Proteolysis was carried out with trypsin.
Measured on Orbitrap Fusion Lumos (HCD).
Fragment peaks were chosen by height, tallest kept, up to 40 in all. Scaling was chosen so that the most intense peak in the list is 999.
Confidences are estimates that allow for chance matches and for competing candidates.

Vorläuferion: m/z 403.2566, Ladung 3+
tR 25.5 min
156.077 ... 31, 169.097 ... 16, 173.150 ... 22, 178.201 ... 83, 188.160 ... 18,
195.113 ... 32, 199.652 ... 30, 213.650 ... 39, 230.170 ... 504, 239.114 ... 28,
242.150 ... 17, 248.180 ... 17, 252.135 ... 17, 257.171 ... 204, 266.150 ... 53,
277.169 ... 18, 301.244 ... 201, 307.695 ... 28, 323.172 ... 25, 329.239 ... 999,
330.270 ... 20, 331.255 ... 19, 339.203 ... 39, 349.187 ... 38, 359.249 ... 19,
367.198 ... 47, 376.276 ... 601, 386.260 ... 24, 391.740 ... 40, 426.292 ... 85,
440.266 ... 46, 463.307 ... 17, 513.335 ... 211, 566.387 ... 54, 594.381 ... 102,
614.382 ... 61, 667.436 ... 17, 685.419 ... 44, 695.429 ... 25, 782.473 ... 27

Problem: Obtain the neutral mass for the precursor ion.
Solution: Mass (neutral) 1206.748 Da, computed as (m/z − 1.00728) × 3.

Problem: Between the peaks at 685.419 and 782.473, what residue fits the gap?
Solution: Observed difference: 97.054. Matching residue: proline (P). Residue mass: 97.053.

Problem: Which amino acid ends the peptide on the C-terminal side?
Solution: Lysine [K].

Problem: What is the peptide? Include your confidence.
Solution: [TMT6plex]-VPPATHK[TMT6plex] [0.99]

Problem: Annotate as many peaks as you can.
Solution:
mz,ion
169.097,PA internal
195.113,PP internal
230.170,tag ion
239.114,TH internal
257.171,y2^2
266.150,PPA internal
301.244,a1
307.695,y3^2
329.239,b1
359.249,y1-NH3
367.198,PPAT internal
376.276,y1
391.740,y5^2
426.292,b2
440.266,y6^2
513.335,y2
566.387,a4
594.381,b4
614.382,y3
667.436,a5
685.419,y4
695.429,b5
782.473,y5

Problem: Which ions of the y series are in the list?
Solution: y1, y2, y3, y4, y5 and y6.

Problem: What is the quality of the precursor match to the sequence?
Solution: Calculation gives m/z 403.2570, hence an error of -0.9 ppm.